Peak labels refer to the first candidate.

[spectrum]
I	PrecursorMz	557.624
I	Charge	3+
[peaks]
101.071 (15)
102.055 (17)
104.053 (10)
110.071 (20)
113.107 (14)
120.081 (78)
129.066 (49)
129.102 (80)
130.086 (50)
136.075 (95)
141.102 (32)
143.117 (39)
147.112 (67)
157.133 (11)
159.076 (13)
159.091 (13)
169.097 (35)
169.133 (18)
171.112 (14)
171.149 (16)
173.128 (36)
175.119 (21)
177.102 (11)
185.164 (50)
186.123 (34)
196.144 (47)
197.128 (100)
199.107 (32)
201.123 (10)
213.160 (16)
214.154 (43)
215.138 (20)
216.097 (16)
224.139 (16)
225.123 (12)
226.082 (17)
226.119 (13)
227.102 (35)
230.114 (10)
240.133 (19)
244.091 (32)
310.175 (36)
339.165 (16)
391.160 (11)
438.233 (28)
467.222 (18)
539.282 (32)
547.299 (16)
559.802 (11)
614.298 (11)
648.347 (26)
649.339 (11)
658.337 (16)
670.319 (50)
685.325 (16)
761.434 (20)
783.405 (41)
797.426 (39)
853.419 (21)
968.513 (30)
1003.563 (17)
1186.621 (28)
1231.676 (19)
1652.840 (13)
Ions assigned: {"y1+": 147.112, "y2+": 310.175, "y4+": 438.233, "y5+": 539.282, "y6+": 670.319, "y7+": 783.405, "y8+": 968.513, "y10+": 1186.621, "y11++": 658.337, "y1-H2O+": 129.102, "y1-NH3+": 130.086, "b2-H2O+": 224.139, "b2-NH3+": 225.123, "b3-NH3+": 339.165, "b4-H2O+": 467.222, "b6-H2O+": 685.325, "a1+": 101.071, "a2+": 214.154, "int(TGA)": 230.114, "int(NEF)": 391.160, "immonium E": 102.055, "immonium M": 104.053, "immonium F": 120.081, "immonium Y": 136.075}
ID: QINEFAK(cam)LMTGAYK
Probability: 90%
Next best: none
Modifications: carbamidomethylation on K7
Chemical formula: C75H119N19O22S
Monoisotopic mass: 1669.8498 Da
Matched intensity: 45%
Bonds covered: 9 of 13
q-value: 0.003
Order not shown by the fragments: Q1-N3, F5-A6, G11-A12

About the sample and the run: The sample was digested using trypsin. Mass spectrometer: Q Exactive. Multiply charged fragments may be listed at their singly charged m/z, since the data were charge-deconvoluted.